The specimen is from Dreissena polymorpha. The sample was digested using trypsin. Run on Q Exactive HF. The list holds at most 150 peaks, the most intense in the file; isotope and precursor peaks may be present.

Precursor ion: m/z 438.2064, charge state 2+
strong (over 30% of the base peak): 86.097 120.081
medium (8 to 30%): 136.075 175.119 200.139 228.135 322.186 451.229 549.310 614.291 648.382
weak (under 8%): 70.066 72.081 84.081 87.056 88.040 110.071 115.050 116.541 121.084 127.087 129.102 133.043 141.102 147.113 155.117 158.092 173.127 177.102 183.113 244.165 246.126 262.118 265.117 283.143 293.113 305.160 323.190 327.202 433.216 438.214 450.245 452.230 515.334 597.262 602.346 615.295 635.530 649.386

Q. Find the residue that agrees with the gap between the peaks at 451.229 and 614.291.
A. The peaks are 163.062 apart, matching tyrosine (Y) with residue mass 163.063.

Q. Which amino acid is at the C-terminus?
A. R = arginine.

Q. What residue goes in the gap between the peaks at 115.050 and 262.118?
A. The gap is 147.068, which matches phenylalanine (F), residue mass 147.068.

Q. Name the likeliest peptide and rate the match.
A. GGFYEFR
Estimated confidence: 0.99
Competing matches: none found

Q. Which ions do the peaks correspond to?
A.
87.06 a_2
115.05 b_2
120.08 F immonium
121.08 F immonium M+1
136.08 Y immonium
158.09 y_1-NH3
175.12 y_1
262.12 b_3
265.12 int(YE-CO)
293.11 int(YE)
305.16 y_2-NH3
322.19 y_2
323.19 y_2 M+1
433.22 y_3-H2O
451.23 y_3
452.23 y_3 M+1
597.26 y_4-NH3
614.29 y_4
615.30 y_4 M+1

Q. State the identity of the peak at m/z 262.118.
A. Peak m/z 262.118 -> b_3: the first 3 residues (GGF), charge 1+.

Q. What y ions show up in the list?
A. y1, y2, y3 and y4.

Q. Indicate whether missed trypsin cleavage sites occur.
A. Missed cleavages: none.